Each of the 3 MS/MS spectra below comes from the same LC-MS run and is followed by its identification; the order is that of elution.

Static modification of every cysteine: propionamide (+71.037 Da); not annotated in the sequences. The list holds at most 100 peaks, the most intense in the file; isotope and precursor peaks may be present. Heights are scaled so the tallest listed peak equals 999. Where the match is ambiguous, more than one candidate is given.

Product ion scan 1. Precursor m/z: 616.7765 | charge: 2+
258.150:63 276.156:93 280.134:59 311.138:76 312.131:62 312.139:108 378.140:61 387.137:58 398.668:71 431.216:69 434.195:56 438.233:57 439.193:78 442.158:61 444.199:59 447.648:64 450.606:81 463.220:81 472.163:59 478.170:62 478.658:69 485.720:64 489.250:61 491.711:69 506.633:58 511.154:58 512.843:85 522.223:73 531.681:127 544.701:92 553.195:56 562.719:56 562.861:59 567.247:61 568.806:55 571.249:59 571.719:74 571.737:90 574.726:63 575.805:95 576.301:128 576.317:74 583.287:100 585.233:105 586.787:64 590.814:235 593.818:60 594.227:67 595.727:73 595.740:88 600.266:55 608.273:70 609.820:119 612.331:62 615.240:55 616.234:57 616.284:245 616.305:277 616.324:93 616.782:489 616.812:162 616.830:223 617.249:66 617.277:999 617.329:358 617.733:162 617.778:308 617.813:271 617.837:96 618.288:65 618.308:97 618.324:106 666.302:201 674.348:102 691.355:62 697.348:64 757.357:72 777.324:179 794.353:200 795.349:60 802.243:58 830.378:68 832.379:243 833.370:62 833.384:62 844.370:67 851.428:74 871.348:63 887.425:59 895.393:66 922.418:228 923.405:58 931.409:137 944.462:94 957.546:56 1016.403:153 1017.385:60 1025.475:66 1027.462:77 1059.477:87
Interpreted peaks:
ion	m/z
y2	276.156
y6	666.302
y7	794.353
y9	922.418
b3	311.138
b5	439.193
b6	567.247
y2-H2O	258.150
y7-NH3	777.324
y7 13C	795.349
Peptide: (-17.03)-QAQGAQSTSDEK, 90%
Modified residues: cyclisation to pyroglutamate on the N-terminus
Calculated monoisotopic mass: 1231.5317 Da
Precursor mass error: +5.5 ppm
Matched intensity: 11%

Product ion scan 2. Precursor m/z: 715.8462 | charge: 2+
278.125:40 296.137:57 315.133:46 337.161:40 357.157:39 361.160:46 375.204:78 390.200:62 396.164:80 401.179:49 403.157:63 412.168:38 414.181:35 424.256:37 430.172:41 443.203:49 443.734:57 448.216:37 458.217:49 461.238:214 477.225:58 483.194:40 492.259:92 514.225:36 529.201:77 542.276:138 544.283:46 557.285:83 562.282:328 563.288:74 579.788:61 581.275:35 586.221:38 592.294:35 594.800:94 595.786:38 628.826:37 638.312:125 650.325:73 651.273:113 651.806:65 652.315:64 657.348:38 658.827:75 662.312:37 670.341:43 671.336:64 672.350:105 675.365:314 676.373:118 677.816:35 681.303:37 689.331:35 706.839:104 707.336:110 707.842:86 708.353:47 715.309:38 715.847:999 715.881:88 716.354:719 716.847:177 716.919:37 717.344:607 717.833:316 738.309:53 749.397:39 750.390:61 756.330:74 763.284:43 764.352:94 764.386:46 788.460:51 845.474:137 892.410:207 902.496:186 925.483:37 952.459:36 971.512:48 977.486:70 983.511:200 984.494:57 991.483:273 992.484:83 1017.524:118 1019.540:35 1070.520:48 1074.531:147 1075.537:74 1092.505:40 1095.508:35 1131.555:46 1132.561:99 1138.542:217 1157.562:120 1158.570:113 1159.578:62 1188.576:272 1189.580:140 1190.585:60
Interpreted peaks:
ion	m/z
y3	375.204
y6	749.397
y7 2+	443.734
y8	983.511
y8 2+	492.259
y9	1070.520
y10	1157.562
y11 2+	628.826
b3	361.160
b4-H2O	430.172
prec-H2O 2+	706.839
prec-NH3 2+	707.336
prec 2+	715.847
prec-NH3 2+ 13C	707.842
prec 2+ 13C	716.354
y10 13C	1158.570
y10 13C2	1159.578
Peptide: CVSSPHFQVAER, 90%
Modified residues: only the fixed ones
Calculated monoisotopic mass: 1429.6772 Da
Precursor mass error: +0.4 ppm
Matched intensity: 28%

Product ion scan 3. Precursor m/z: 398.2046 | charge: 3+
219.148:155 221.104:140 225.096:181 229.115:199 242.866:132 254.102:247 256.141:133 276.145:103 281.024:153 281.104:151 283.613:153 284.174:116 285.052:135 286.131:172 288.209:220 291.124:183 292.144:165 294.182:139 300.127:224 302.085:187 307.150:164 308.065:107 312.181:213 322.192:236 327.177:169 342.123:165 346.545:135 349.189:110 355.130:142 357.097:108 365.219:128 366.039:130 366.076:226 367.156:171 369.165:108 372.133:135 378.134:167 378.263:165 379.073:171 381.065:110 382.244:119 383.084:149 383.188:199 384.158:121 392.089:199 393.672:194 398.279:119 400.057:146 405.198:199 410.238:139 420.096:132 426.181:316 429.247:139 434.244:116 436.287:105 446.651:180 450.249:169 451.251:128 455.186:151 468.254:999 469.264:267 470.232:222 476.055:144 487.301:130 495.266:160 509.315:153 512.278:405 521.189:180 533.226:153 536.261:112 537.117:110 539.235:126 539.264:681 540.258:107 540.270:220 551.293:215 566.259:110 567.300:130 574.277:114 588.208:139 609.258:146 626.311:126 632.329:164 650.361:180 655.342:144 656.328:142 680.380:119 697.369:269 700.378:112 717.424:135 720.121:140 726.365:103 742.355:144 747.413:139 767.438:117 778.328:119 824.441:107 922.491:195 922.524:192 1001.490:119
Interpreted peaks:
ion	m/z
y2	284.174
y4	468.254
y7	824.441
b3	369.165
b4	426.181
b5	539.264
y4-H2O	450.249
b5 13C	540.270
Peptide: CPPGIWPSHK, 90%
Modified residues: only the fixed ones
Calculated monoisotopic mass: 1191.5859 Da
Precursor mass error: +5.1 ppm
Matched intensity: 16%

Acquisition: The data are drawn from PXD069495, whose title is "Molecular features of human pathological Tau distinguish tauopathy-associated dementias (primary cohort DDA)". The sample analysed here came from Homo sapiens. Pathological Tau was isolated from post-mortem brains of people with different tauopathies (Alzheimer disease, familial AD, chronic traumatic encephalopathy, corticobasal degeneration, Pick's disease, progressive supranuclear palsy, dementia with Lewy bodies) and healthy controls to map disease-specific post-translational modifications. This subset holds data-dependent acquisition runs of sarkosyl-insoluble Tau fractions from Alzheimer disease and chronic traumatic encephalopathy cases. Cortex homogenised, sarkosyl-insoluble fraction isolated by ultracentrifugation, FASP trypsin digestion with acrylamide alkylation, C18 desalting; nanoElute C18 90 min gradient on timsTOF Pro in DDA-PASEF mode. Sample details: material: cerebral cortex; clinical group: chronic traumatic encephalopathy; extract: sarkosyl-insoluble fraction. The protease here was trypsin. Source instrument: timsTOF Pro.